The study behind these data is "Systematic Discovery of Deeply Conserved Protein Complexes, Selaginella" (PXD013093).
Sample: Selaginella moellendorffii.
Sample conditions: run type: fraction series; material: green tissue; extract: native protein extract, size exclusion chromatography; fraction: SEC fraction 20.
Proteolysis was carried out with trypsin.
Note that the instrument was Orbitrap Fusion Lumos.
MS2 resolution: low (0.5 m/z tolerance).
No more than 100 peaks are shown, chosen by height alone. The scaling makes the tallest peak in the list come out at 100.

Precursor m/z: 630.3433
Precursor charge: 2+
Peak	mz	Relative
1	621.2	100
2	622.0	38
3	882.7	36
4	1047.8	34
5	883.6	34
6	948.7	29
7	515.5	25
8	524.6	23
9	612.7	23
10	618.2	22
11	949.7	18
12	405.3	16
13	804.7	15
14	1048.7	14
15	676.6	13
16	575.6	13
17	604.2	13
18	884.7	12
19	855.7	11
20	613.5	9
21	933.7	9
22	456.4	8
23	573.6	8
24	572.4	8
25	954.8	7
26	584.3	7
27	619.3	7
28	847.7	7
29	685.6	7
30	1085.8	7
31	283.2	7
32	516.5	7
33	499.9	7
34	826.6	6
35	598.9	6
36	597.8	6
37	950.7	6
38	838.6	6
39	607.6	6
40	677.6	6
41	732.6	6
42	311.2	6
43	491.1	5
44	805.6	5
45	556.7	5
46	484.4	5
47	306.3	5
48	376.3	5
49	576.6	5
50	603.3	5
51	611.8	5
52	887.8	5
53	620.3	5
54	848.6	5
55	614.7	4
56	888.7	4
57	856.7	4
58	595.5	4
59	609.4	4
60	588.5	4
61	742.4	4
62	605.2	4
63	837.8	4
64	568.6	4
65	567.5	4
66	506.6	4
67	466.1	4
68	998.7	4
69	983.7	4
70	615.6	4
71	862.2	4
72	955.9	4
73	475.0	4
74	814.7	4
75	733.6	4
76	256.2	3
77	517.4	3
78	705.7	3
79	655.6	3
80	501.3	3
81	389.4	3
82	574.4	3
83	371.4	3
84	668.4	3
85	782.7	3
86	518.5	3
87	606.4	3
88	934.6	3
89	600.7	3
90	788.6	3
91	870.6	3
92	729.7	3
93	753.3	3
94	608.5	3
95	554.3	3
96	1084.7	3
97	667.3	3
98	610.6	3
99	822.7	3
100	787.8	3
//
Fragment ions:
  306.3 y2+
  405.3 y3+
  456.4 b4+
  515.5 y9-H2O++
  518.5 y4+
  524.6 y9++
  567.5 b5-NH3+
  575.6 y5+
  576.6 y5+ iso1
  621.2 prec-H2O++
  676.6 y6+
  677.6 y6+ iso1
  685.6 b6+
  804.7 y7+
  805.6 y7+ iso1
  838.6 b8-NH3+
  855.7 b8+
  856.7 b8+ iso1
  933.7 y8+
  934.6 y8+ iso1
  954.8 b9+
  955.9 b9+ iso1
  1047.8 y9+
  1048.7 y9+ iso1
  1085.8 b10+
Likeliest peptide: IVNEQTGIVMR (99%)
Elemental formula: C53H94N16O17S
Cleavages seen: 9 of 10
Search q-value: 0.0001
Observed mass: 1258.672 Da
Order not fixed by the main ion series: I1-V2